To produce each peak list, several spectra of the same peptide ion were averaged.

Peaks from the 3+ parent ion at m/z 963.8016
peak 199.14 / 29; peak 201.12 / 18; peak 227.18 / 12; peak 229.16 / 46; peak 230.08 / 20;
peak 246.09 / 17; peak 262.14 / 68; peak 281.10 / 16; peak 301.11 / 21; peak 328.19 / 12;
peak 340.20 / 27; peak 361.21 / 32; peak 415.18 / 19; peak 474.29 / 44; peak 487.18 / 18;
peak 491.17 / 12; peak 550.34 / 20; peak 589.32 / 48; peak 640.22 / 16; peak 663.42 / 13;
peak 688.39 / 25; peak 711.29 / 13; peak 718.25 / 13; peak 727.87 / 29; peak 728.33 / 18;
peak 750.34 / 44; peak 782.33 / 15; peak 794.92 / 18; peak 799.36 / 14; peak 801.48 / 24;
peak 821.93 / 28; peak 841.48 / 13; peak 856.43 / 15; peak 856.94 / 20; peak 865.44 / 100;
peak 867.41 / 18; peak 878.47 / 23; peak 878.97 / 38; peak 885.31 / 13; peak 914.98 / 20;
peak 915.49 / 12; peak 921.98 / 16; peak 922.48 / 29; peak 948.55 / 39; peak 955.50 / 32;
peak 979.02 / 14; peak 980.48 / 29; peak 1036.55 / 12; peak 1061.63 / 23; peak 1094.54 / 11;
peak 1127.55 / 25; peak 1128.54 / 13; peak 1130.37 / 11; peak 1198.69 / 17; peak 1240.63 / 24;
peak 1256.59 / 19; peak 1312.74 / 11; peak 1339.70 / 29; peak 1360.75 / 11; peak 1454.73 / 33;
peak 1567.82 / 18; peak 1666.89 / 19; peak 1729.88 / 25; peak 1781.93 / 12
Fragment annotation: 878.97 is y16^2 isotope, 922.48 is y17^2 isotope, 340.20 is y3, 688.39 is y12^2, 878.47 is y16^2, 550.34 is y5, 201.12 is b2, 921.98 is y17^2, 663.42 is y6
Candidate: VTGETN(deam)TDDLSPAPDAWSRPDIPLHAL
Confidence: fairly confident
Not ruled out: none close
Modifications: deamidation on N6 | Chemical formula: C126H193N33O45 | Monoisotopic mass: 2888.3828 Da | Share of listed intensity explained: 14% | Cleavages seen: 7 of 26 | Protein match: Aconitate hydratase B (acnB, P36683) | Location: 173-199

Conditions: Sample source (organism): Escherichia coli. Note that fragmentation was by HCD.